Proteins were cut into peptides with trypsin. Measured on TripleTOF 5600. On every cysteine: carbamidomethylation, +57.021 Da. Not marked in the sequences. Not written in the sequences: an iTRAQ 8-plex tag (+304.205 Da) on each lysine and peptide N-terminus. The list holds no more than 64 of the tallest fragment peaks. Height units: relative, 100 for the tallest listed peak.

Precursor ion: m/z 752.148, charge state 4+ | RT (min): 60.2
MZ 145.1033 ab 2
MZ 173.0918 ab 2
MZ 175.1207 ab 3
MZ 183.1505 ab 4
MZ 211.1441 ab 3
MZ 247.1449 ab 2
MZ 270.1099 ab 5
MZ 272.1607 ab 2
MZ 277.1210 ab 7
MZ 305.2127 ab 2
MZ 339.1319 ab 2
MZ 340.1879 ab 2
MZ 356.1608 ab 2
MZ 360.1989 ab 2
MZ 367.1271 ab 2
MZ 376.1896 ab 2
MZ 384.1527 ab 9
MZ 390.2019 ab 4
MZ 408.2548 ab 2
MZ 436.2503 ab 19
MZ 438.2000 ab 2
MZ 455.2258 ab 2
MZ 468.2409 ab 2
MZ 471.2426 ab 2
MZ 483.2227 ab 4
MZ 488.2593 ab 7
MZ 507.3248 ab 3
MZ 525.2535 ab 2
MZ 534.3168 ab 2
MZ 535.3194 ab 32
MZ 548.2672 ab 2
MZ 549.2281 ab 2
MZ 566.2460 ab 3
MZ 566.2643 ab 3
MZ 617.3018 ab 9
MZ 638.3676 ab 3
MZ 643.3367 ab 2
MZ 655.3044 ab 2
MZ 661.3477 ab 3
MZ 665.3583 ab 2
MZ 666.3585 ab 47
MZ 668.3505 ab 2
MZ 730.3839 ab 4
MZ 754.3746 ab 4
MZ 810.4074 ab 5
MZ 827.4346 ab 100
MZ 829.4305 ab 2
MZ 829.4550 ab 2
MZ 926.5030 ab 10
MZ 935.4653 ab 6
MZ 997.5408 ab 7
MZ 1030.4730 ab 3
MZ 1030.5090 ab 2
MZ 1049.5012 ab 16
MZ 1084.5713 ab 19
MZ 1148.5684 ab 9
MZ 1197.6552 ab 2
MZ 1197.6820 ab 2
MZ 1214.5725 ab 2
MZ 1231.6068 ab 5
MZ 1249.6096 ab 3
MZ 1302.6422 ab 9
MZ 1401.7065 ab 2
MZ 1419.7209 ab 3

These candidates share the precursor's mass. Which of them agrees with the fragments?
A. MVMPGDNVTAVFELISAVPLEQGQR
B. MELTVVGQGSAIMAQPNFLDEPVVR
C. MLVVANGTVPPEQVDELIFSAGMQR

Final answer: A, MVMPGDNVTAVFELISAVPLEQGQR. Matched b and y ions: 18 for A, 2 for B and 3 for C.

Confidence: 99%
Fragment annotation:
827.4346 → y7
666.3585 → b3
535.3194 → b2
436.2503 → b1
1084.5713 → y10
1049.5012 → b7
926.5030 → y8
384.1527 → internal-PGDN
617.3018 → y5
1302.6422 → b10-18
1148.5684 → b8
488.2593 → y4
997.5408 → y9
935.4653 → b6
270.1099 → internal-PGD
810.4074 → y7-17
1231.6068 → b9-18
730.3839 → y6
183.1505 → internal-PL-28
390.2019 → internal-FEL
507.3248 → a2
1249.6096 → b9
1419.7209 → b11
175.1207 → y1
211.1441 → internal-PL
638.3676 → a3
340.1879 → internal-PLE
305.2127 → cleaved tag
272.1607 → internal-VTA
1197.6552 → y11
408.2548 → a1
468.2409 → internal-PLEQ
247.1449 → internal-VF
360.1989 → y3
1401.7065 → b11-18
173.0918 → internal-TA
643.3367 → y24^4